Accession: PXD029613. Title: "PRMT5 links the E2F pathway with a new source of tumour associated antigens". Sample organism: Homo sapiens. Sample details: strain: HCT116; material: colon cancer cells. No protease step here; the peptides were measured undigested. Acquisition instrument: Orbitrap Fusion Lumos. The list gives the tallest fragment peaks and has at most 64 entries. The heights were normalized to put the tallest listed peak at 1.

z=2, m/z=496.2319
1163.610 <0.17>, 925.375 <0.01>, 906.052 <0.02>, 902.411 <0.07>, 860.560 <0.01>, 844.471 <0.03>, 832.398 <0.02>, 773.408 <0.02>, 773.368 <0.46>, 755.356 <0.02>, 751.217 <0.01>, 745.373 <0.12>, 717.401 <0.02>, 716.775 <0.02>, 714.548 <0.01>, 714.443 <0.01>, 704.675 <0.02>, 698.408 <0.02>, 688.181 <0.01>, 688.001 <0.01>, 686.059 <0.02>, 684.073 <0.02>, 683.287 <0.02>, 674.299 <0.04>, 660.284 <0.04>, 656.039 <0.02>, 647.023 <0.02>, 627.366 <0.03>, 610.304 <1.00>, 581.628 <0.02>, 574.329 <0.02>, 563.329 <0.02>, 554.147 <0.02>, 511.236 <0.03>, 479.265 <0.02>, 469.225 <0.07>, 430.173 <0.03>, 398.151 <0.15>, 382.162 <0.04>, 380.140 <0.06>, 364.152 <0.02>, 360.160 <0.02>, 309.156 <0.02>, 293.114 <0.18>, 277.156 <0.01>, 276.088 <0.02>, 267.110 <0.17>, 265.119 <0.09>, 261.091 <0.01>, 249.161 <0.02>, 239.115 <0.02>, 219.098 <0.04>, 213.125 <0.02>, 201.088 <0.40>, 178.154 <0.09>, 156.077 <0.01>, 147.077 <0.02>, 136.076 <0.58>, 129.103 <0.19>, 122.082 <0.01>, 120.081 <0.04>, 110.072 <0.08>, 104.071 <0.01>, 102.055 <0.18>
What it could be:
1. HEMVIYEA: secure
Molecular formula: C44H66N10O14S
Matched intensity: 74%
Bonds covered: 5 of 7
From protein: Coatomer subunit gamma-2 (COPG2, Q9UBF2)
Position in protein: 263-270
Species: Homo sapiens
Neutral mass: 990.449 Da
Annotation: Imm-E at 102.06 | Imm-H at 110.07 | Imm-Y at 136.08 | y2-H2O at 201.09 | y2 at 219.10 | a2 at 239.12 | internal-IY-CO at 249.16 | internal-EM at 261.09 | internal-YE-CO at 265.12 | b2 at 267.11 | internal-IY at 277.16 | internal-YE at 293.11 | internal-EMV at 360.16 | y3-H2O at 364.15 | b3-H2O at 380.14 | y3 at 382.16 | b3 at 398.15 | b5 at 610.30 | a6 at 745.37 | b6-H2O at 755.36 | b6 at 773.37 | b7 at 902.41